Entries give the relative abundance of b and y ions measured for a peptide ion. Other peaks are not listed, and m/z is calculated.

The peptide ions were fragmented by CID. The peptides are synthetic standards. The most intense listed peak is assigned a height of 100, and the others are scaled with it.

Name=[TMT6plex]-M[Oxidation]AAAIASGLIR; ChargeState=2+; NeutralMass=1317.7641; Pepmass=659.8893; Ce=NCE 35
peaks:
273.174 / 2 (y5^2)
288.203 / 3 (y2)
377.206 / 37 (b1)
400.753 / 9 (y8^2)
401.287 / 12 (y3)
448.243 / 20 (b2)
458.309 / 29 (y4)
471.790 / 18 (y10^2)
519.280 / 22 (b3)
545.341 / 19 (y5)
590.317 / 40 (b4)
616.378 / 41 (y6)
703.401 / 26 (b5)
729.462 / 34 (y7)
774.438 / 15 (b6)
800.499 / 71 (y8)
861.470 / 11 (b7)
871.536 / 52 (y9)
918.492 / 26 (b8)
942.573 / 100 (y10)
1031.576 / 28 (b9)
1144.660 / 27 (b10)

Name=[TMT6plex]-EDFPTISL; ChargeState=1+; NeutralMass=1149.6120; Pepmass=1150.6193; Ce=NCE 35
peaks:
359.213 / 9 (b1)
474.240 / 78 (b2)
530.318 / 3 (y5)
621.308 / 60 (b3)
677.387 / 7 (y6)
718.361 / 7 (b4)
819.409 / 35 (b5)
932.493 / 100 (b6)
1019.525 / 66 (b7)

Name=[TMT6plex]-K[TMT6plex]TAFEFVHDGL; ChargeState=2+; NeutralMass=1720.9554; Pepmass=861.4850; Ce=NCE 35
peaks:
441.209 / 17 (y4)
518.316 / 9 (b5^2)
540.278 / 4 (y5)
587.428 / 5 (b1)
591.850 / 35 (b6^2)
641.384 / 51 (b7^2)
687.346 / 8 (y6)
688.476 / 5 (b2)
709.913 / 24 (b8^2)
759.513 / 5 (b3)
767.427 / 100 (b9^2)
795.938 / 41 (b10^2)
816.389 / 3 (y7)
906.581 / 6 (b4)
963.457 / 2 (y8)
1034.494 / 3 (y9)
1035.624 / 18 (b5)
1135.542 / 3 (y10)
1182.692 / 20 (b6)
1281.761 / 48 (b7)

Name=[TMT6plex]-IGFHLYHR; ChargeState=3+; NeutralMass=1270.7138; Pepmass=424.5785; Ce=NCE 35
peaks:
156.593 / 1 (y2^2)
175.119 / 24 (y1)
238.124 / 1 (y3^2)
294.666 / 15 (y4^2)
312.178 / 17 (y2)
342.705 / 100 (b4^2)
343.254 / 47 (b1)
363.196 / 22 (y5^2)
399.247 / 43 (b5^2)
400.276 / 17 (b2)
436.730 / 2 (y6^2)
465.241 / 3 (y7^2)
475.241 / 94 (y3)
480.779 / 15 (b6^2)
547.344 / 85 (b3)
549.308 / 32 (b7^2)
588.325 / 75 (y4)
684.403 / 25 (b4)
797.487 / 4 (b5)
960.550 / 7 (b6)

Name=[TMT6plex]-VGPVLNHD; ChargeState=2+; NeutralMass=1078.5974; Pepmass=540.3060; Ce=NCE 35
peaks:
271.104 / 27 (y2)
329.239 / 8 (b1)
376.190 / 2 (y7^2)
385.147 / 15 (y3)
386.260 / 8 (b2)
473.787 / 73 (b7^2)
483.313 / 19 (b3)
498.231 / 12 (y4)
582.381 / 31 (b4)
597.299 / 1 (y5)
694.352 / 4 (y6)
695.465 / 48 (b5)
751.373 / 8 (y7)
809.508 / 100 (b6)

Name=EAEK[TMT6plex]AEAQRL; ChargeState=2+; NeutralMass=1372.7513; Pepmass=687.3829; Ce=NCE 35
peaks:
416.262 / 2 (y3)
487.299 / 52 (y4)
522.822 / 50 (y7^2)
543.785 / 2 (b8^2)
587.343 / 15 (y8^2)
616.341 / 10 (y5)
621.836 / 100 (b9^2)
622.862 / 95 (y9^2)
758.425 / 8 (b5)
887.467 / 40 (b6)
958.504 / 10 (b7)
1086.563 / 5 (b8)